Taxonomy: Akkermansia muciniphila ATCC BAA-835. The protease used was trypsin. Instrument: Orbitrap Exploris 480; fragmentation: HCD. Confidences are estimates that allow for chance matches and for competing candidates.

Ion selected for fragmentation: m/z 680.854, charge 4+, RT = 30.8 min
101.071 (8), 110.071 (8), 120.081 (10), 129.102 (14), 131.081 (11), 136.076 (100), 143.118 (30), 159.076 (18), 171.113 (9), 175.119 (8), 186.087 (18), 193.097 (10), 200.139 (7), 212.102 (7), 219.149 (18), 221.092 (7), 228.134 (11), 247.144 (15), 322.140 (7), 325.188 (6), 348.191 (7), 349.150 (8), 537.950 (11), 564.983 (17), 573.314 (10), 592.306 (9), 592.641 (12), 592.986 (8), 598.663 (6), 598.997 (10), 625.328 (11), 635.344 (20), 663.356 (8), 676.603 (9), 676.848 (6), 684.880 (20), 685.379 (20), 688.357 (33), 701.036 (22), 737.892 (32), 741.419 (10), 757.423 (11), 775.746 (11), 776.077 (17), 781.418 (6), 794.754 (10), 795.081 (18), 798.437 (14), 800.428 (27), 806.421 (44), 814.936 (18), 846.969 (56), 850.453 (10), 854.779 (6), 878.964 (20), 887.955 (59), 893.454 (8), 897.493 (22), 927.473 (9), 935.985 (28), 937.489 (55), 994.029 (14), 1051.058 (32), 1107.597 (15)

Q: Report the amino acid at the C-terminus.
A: R (arginine).

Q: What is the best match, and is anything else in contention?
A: TGYGQINIVYHVTEGNPYRVGNIR (confidence 99%)

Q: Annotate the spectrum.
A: 101.07 = Q immonium, 110.07 = H immonium, 131.08 = a2, 136.08 = Y immonium, 159.08 = b2, 175.12 = y1, 186.09 = GQ internal, 193.10 = GY-CO internal, 200.14 = IN-CO internal, 212.10 = NP internal, 221.09 = GY internal, 228.13 = IN internal, 322.14 = b3, 349.15 = YGQ internal, 537.95 = y14³⁺, 573.31 = y10²⁺, 592.31 = y15³⁺, 592.64 = y15³⁺ M+1, 625.33 = y16³⁺, 676.60 = p-NH3⁴⁺, 676.85 = p-NH3⁴⁺ M+1, 688.36 = y12²⁺, 701.04 = y18³⁺, 737.89 = y13²⁺, 781.42 = y20³⁺, 800.43 = y21³⁺, 806.42 = y14²⁺, 854.78 = y22³⁺, 887.96 = y15²⁺, 937.49 = y16²⁺, 994.03 = y17²⁺, 1051.06 = y18²⁺, 1107.60 = y19²⁺

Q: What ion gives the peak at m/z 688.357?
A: The signal at m/z 688.357 corresponds to y12²⁺, namely the last 12 residues (TEGNPYRVGNIR), charge 2+.

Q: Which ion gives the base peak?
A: The signal at m/z 136.076 is annotated Y immonium: the immonium ion of tyrosine.

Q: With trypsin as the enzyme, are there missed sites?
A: 1 altogether: after R19.